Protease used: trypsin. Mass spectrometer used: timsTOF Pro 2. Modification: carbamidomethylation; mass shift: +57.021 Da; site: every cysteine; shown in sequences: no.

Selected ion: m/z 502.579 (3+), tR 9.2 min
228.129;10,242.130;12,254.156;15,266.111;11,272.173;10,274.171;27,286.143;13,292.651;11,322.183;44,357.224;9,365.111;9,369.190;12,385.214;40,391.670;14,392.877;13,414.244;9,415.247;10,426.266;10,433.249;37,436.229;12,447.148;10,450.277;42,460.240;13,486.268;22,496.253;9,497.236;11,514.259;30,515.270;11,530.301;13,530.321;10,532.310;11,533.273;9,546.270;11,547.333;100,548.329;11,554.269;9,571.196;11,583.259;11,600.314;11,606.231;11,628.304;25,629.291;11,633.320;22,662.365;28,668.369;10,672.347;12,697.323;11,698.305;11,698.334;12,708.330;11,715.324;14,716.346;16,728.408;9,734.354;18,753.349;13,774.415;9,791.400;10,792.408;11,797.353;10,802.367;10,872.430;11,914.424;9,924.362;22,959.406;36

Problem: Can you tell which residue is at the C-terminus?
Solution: That is arginine (R).

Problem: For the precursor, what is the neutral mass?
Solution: 1504.715 Da; that is (m/z − 1.00728) times 3.

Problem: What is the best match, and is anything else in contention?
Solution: REVENSEDPKFR (prob. 99%)

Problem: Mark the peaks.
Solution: 547.333 y4; 322.183 y2; 450.277 y3; 385.214 b3; 433.249 y3-NH3; 959.406 b8; 514.259 b4; 662.365 y5; 274.171 y4²⁺; 628.304 b5; 486.268 a4; 715.324 b6; 530.301 y4-NH3; 497.236 b4-NH3; 697.323 b6-H2O; 698.305 b6-NH3; 791.400 y6; 357.224 a3; 496.253 b4-H2O

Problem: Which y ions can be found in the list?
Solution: y2, y3, y4, y5 and y6.